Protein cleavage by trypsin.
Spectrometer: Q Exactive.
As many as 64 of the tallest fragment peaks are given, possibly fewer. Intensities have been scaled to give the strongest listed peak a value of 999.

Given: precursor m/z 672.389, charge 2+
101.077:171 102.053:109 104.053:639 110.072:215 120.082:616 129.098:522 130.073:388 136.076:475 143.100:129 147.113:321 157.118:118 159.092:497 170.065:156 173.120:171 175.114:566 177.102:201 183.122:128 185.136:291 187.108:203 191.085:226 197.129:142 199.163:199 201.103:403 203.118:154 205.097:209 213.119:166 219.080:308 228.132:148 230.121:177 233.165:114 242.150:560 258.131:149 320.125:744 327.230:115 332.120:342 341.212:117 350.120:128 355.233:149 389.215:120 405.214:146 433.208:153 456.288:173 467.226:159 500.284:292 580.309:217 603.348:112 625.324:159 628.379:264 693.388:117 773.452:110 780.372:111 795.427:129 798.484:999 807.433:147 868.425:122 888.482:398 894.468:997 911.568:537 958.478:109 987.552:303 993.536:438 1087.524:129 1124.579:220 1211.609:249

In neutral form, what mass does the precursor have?
The expression (m/z − 1.00728) × 2 evaluates to 1342.763 Da.

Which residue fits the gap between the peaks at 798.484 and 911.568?
Peak-to-peak difference 113.084; matches leucine or isoleucine (L/I), residue mass 113.084.

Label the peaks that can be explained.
{"y4": 500.284, "y5 +K": 628.379, "y7 +GI": 798.484, "y8 +L": 911.568, "y8 2+": 456.288, "b2 +GF": 205.097, "b3 +D": 320.125, "b4 +I": 433.208, "a2": 177.102, "a4": 405.214, "imm(F)": 120.082}

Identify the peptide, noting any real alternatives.
- GFDILGIKPVER 0.99